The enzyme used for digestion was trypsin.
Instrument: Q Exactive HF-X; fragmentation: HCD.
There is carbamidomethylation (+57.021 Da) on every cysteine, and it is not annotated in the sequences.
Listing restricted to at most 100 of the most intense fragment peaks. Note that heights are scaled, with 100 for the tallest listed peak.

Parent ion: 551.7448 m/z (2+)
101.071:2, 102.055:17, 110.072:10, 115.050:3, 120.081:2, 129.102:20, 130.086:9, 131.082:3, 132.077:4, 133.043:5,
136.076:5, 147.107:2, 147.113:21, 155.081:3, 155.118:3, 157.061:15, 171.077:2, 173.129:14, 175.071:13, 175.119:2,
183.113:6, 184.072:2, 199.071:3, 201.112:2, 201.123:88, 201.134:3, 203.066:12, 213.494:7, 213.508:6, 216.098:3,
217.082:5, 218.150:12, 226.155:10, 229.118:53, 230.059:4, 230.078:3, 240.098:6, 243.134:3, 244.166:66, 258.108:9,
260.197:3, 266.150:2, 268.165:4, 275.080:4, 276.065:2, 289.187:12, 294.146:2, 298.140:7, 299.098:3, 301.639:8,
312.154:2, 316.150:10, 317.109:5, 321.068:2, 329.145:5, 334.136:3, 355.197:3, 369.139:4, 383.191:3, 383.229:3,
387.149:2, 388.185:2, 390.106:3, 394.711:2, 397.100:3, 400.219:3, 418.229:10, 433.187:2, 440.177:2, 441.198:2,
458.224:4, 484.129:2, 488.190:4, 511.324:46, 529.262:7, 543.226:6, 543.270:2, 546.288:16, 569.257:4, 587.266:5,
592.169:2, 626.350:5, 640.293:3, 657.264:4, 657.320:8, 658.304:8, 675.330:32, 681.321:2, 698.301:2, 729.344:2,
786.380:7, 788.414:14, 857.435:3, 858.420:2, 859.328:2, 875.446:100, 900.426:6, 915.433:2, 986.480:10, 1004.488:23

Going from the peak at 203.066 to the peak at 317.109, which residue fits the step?
With a residue mass of 114.043, asparagine (N) matches the gap of 114.043.

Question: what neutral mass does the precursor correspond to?
1101.475 Da [(m/z − 1.00728) × 2].

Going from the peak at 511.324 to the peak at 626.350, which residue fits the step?
Observed 115.026, residue mass 115.027, matched to aspartate (D).

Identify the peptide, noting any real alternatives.
1. SDNCDPGLPK	99%

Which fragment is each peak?
- y1-H2O, 129.10
- y1-NH3, 130.09
- imm C(cam), 133.04
- y1, 147.11
- a2, 175.07
- b2, 203.07
- y2-H2O, 226.16
- y2, 244.17
- internal PGL, 268.17
- b3-H2O, 299.10
- b3, 317.11
- internal DPGL, 383.19
- internal DNC, 390.11
- y5, 511.32
- parent-NH3++, 543.23
- b5, 592.17
- y6, 626.35
- y7, 786.38
- b8, 859.33
- y8, 900.43
Further peaks fit a co-eluting peptide: VESLEQEAAK, charge 2, m/z 552.28; its peaks: y2 218.15, b2 229.12, y3 289.19, b3 316.15, y4 418.23, y5 546.29, y6 675.33, y7 788.41, y8 875.45, y9 1004.49